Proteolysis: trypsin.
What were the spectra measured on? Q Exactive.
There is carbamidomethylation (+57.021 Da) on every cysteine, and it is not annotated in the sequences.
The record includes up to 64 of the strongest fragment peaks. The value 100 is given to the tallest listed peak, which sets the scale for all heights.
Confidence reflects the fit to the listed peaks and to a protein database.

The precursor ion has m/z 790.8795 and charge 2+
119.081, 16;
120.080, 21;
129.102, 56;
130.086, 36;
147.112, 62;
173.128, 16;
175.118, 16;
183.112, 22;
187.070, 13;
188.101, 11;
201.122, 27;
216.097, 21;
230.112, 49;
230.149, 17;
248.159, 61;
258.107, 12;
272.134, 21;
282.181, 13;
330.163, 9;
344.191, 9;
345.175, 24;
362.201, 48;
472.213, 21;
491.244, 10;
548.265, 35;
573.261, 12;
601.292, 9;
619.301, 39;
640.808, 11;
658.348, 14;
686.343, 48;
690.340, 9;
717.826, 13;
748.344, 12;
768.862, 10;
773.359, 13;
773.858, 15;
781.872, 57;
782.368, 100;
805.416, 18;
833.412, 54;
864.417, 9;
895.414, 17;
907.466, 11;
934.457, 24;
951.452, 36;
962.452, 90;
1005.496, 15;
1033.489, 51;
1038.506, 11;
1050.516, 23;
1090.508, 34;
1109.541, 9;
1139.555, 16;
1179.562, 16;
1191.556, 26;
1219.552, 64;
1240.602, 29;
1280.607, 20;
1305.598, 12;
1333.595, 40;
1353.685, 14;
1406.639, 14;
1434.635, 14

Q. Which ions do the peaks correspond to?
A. y1 (147.11), y2 (248.16), y3 (362.20), y4 (491.24), y5 (548.27), y6 (619.30), y7 (748.34), y8 (895.41), y10 (1109.54), b2 (272.13), b4 (472.21), b5 (573.26), b6 (686.34), b7 (833.41), b8 (962.45), b9 (1033.49), b10 (1090.51), b11 (1219.55), b12 (1333.60), b13 (1434.64), b13^2 (717.83), y1-H2O (129.10), y1-NH3 (130.09), y2-H2O (230.15), y3-H2O (344.19), y3-NH3 (345.18), y6-H2O (601.29), y13-H2O (1406.64), a6 (658.35), a7 (805.42), a8 (934.46), a9 (1005.50), a11 (1191.56), a12 (1305.60), precursor-H2O^2 (781.87), precursor-NH3^2 (782.37), internal-DA (187.07), internal-NT-CO (188.10), internal-NT (216.10), internal-EAG (258.11), immonium F (120.08)

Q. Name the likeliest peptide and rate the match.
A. RDAETLFEAGENTK
Conf.: very high

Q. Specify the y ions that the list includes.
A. y1, y2, y3, y4, y5, y6, y7, y8 and y10.

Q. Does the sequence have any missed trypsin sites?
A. 1 missed: after R1.